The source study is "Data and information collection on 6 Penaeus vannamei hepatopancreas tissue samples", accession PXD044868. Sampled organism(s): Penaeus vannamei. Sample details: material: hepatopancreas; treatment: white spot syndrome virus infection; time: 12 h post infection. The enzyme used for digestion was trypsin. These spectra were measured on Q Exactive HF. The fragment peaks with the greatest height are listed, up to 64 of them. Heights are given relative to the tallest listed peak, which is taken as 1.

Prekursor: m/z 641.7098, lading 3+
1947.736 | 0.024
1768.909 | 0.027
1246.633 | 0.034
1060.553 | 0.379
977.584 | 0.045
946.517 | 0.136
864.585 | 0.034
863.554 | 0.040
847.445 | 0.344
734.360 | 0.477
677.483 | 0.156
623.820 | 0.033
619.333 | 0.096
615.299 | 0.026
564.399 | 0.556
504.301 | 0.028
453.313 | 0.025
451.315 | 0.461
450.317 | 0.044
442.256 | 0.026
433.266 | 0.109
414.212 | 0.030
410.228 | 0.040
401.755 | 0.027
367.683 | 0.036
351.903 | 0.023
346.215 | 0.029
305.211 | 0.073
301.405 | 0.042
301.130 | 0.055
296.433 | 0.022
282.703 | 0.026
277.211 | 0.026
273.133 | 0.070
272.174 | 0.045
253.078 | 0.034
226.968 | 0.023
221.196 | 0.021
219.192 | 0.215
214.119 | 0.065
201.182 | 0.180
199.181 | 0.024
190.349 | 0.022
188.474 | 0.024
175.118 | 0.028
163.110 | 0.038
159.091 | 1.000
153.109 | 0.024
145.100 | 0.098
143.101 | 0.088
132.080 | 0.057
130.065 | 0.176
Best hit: [+304.2054]-QADDIVNWLLK[+304.2054]
Confidence: confident, 99%
Runners-up: none
PTMs: an iTRAQ 8-plex tag on the N-terminus and an iTRAQ 8-plex tag on K11; Calculated monoisotopic mass: 1922.1087 Da; Mass error: -0.6 ppm; Share of listed intensity explained: 72%; Bond coverage: 10 of 10; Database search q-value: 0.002; Observed mass: 1922.108 Da
Peak labels:
- y1, 451.315
- y2, 564.399
- y2(2+), 282.703
- y3, 677.483
- y4, 863.554
- b1, 433.266
- b2, 504.301
- b3, 619.333
- b4, 734.360
- b5, 847.445
- b6, 946.517
- b7, 1060.553
- b8, 1246.633
- int VN, 214.119
- int NW-28, 273.133
- int NW, 301.130
- int NWL, 414.212
- imm. W, 159.091
- tag ion, 305.211